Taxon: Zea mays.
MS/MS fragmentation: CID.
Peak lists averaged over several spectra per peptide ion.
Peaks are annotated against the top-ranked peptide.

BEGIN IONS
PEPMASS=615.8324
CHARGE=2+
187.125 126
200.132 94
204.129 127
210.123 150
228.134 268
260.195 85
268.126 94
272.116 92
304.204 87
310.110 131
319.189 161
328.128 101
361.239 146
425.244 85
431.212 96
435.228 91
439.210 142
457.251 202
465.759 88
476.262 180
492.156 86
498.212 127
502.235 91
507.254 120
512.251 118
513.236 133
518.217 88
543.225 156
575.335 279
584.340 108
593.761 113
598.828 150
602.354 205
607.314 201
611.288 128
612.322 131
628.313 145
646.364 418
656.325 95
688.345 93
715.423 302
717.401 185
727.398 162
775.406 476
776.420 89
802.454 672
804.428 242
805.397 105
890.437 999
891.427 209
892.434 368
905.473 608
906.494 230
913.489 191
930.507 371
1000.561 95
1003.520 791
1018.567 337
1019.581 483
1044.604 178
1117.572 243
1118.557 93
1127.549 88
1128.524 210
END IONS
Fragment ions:
a2	200.132
b2-H2O	210.123
b2	228.134
y2	260.195
y3	361.239
b4-NH3	439.210
y4	476.262
y5	575.335
p-NH3^2+	607.314
y6	646.364
b6	656.325
y7	775.406
y7 13C	776.420
y8	890.437
y8 13C	891.427
y9	1003.520
y10	1117.572
y10 13C	1118.557
Hits:
1. LNLDEAVDTLK 0.99
Explained intensity: 37%; Bond coverage: 9 of 10